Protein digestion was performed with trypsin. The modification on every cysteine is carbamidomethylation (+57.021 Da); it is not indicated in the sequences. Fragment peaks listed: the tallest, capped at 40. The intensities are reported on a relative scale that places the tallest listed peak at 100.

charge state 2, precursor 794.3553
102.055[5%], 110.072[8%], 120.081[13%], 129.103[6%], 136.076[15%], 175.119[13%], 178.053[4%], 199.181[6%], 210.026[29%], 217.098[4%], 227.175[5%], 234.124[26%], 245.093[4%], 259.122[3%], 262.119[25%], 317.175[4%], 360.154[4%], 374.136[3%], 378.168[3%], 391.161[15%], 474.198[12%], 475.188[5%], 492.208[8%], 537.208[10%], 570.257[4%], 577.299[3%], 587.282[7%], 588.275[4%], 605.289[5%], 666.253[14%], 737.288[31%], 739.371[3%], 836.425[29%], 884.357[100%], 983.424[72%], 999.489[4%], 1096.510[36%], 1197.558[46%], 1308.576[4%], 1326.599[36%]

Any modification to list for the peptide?
No, none to report.

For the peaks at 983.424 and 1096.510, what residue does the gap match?
The gap equals 113.086 and corresponds to leucine or isoleucine (L/I), which has a residue mass of 113.084.

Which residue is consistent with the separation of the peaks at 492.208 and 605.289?
It works out to 113.081, which fits leucine or isoleucine (L/I) (residue mass 113.084).

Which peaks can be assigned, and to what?
175.119 y1 +R, 537.208 y4 +CSD, 666.253 y5 +E, 737.288 y6 +A, 884.357 y7 +F, 983.424 y8 +V, 1096.510 y9 +L, 1197.558 y10 +T, 1326.599 y11 +E, 262.119 b2 +NF, 391.161 b3 +E, 492.208 b4 +T, 605.289 b5 +L, 360.154 y3-17, 245.093 b2-17, 374.136 b3-17, 474.198 b4-18, 587.282 b5-18, 234.124 a2, 577.299 a5, 378.168 internal FET, 102.055 imm E, 120.081 imm F

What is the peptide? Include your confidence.
- NFETLVFAECSDR [90%]

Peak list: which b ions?
b2, b3, b4 and b5.

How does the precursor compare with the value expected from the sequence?
By calculation the m/z is 794.3590, which means an error of -4.7 ppm.